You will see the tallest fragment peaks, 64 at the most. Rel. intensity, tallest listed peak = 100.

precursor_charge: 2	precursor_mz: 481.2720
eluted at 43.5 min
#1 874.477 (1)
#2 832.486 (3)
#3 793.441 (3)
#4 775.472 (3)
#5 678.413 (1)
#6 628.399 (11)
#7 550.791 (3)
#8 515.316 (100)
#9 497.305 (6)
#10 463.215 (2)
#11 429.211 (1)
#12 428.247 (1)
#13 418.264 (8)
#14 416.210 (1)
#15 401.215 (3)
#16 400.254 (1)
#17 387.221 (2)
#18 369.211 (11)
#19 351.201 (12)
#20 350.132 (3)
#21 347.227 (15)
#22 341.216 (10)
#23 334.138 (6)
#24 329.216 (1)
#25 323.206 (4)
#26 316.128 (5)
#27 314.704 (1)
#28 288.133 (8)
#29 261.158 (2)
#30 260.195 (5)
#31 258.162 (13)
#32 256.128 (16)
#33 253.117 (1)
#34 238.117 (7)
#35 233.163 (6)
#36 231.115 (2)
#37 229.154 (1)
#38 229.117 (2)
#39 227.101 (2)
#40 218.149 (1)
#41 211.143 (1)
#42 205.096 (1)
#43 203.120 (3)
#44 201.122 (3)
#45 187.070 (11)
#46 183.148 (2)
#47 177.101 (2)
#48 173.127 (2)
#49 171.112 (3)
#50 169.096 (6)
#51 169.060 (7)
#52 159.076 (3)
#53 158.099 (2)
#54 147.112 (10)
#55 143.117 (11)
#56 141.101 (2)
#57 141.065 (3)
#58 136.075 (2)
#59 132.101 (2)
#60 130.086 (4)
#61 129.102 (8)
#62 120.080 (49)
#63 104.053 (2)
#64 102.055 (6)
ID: EGFLPASIK
Assignment confidence: 99%
Molecular formula: C45H72N10O13 | Calculated mass: 960.5280 Da | Intensity explained: 79% | Precursor neutral mass: 960.529 Da | Order not fixed by the main ion series: none
Annotation: 147.11 y1 +K, 260.20 y2 +I, 347.23 y3 +S, 418.26 y4 +A, 515.32 y5 +P, 258.16 y5++, 628.40 y6 +L, 314.70 y6++, 775.47 y7 +F, 832.49 y8 +G, 187.07 b2 +EG, 334.14 b3 +F, 129.10 y1-H2O, 130.09 y1-NH3, 329.22 y3-H2O, 400.25 y4-H2O, 201.12 y4-NH3++, 497.31 y5-H2O, 169.06 b2-H2O, 316.13 b3-H2O, 429.21 b4-H2O, 102.06 a1, 159.08 a2, 141.10 internal PA-CO, 169.10 internal PA, 177.10 internal GF-CO, 183.15 internal LP-CO, 205.10 internal GF, 211.14 internal LP, 233.16 internal FL-CO, 238.12 internal PAS-H2O, 256.13 internal PAS, 261.16 internal FL, 369.21 internal LPAS, 120.08 imm. F

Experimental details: The biological material was derived from Actinia fragacea. Sample conditions: extract: SDT buffer protein extract, trypsin digest. For digestion, trypsin was used. MS instrument: Q Exactive HF.